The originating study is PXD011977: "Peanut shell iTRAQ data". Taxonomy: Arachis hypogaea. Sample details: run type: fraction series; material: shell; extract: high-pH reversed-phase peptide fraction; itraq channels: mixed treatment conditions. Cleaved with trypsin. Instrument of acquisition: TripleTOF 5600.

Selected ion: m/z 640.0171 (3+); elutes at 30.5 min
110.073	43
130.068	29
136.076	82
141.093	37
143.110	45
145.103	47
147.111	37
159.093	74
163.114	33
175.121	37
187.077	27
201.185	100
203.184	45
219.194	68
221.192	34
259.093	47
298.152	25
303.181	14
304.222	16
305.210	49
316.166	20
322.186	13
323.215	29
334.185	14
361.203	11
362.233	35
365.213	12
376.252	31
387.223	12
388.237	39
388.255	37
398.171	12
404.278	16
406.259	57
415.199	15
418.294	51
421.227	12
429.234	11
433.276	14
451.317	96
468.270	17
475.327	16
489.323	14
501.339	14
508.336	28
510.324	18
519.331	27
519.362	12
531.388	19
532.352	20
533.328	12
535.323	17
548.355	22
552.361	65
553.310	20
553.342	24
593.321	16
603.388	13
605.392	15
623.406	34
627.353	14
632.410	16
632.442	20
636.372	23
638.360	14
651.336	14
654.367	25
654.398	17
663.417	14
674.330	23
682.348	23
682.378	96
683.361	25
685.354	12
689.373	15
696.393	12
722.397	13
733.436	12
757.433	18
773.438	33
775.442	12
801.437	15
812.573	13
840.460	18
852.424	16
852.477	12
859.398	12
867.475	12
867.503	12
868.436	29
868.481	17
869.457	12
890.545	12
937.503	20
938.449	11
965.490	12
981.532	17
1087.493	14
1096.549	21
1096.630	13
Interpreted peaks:
451.317: y1 +K(itraq8)
552.361: y2 +T
623.406: y3 +A
683.361: y9++
406.259: b1 +(itraq8)-T
682.378: b3 +FE
868.436: b4 +W
981.532: b5 +L
1096.549: b6 +D
605.392: y3-H2O
535.323: b2-H2O
654.367: a3
415.199: WLD internal
159.093: immonium W
305.210: tag ion
Proposed peptide: (itraq8)-TFEWLDAQATK(itraq8)
Confidence in the match: 0.99
Mods: an iTRAQ 8-plex tag on the N-terminus and an iTRAQ 8-plex tag on K11; Monoisotopic mass: 1917.0457 Da; Mass error: -8.5 ppm; Explained intensity: 25%; Bonds covered: 9 of 10; Stretches of unproven order: A7-Q8